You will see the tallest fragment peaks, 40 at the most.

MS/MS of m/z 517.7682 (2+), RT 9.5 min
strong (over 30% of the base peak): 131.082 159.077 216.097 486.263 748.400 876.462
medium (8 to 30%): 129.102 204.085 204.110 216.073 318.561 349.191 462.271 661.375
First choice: SAGASAQLMAK [very strong, 99%]
Modifications: none
Chemical formula: C42H75N13O15S
Matched intensity: 86%
Backbone bonds with an ion: 6 of 10
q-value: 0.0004
Source protein: Large ribosomal subunit protein uL2 (rplB, A0A4V1GM18)
Protein positions: 157-167
Neutral mass: 1033.522 Da
What each peak is: 349.191 -> y3; 462.271 -> y4; 661.375 -> y6; 748.400 -> y7; 876.462 -> y9; 159.077 -> b2; 216.097 -> b3; 129.102 -> y1-H2O; 131.082 -> a2

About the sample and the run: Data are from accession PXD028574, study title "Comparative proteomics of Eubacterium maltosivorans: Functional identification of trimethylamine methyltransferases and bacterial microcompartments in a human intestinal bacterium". The sample was prepared from Eubacterium maltosivorans. Recorded for this sample: material: cells; medium: basal medium with 2.5 g/L peptone and 2.5 g/L yeast extract; treatment: betaine; dose: 20 mM; time: late exponential phase. The sample was digested using trypsin. Instrument: Orbitrap Exploris 480 (fragmentation by HCD).